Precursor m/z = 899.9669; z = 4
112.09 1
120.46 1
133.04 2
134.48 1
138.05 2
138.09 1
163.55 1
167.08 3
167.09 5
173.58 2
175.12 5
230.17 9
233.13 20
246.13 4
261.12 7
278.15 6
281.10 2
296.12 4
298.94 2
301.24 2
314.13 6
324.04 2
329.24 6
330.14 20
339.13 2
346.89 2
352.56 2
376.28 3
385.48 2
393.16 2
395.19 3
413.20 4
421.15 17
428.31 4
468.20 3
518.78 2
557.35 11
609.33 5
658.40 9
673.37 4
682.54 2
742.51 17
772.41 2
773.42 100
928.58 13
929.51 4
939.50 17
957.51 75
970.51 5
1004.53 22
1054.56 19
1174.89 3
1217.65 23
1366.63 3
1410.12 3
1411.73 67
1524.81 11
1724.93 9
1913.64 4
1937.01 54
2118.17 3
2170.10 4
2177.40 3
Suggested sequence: (tmt)-VVETDPSPYC(cam)IVAPDTVIH(cam)C(cam)EGEPIK(tmt)R (prob. 90%)
Molecular formula: C152[13C]8H256N38[15N]2O49S2
Calculated mass: 3595.8420 Da
Error: -1.0 ppm
Backbone bonds with an ion: 16 of 26
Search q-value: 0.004
Protein match: Transitional endoplasmic reticulum ATPase (VCP, P55072)
Location: 165-191
Order not shown by the fragments: P6-S7, Y9-V12, P14-D15, T16-V17, C20-E21, G22-E23, P24-K26
Peak annotations: {"112.09": "imm R-NH3", "133.04": "imm C(cam)", "175.12": "y1", "230.17": "whole tag", "233.13": "PY-CO internal", "261.12": "PY internal", "296.12": "TDP-H2O internal", "301.24": "a1", "314.13": "TDP internal", "329.24": "b1", "413.20": "PDTV internal", "421.15": "PYC(cam) internal", "428.31": "b2", "468.20": "IH(cam)C(cam) internal", "557.35": "b3", "609.33": "y8++", "658.40": "b4", "742.51": "y4", "773.42": "b5", "928.58": "y6", "929.51": "a7", "939.50": "b7-H2O", "957.51": "b7", "1004.53": "y15++", "1054.56": "b8", "1411.73": "y9", "1524.81": "y10", "1724.93": "y12", "1937.01": "y14"}

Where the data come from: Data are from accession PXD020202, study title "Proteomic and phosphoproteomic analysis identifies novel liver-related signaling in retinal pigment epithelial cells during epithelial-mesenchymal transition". Origin (species): Homo sapiens. Urea lysis, reduction/alkylation, trypsin digestion, TMT 10-plex labelling, high-pH reversed-phase fractionation (24 global, 12 Fe3+-IMAC phospho fractions), nano C18 LC on Q Exactive, data-dependent HCD top 12. Sample details: strain: hiPSC-derived retinal pigment epithelium (from IMR-90 fibroblast iPSCs); material: cells. The protease used was trypsin. The mass spectrometer used for acquisition was Q Exactive. Where isotope peaks gave a fragment's charge, it was converted to its singly charged m/z.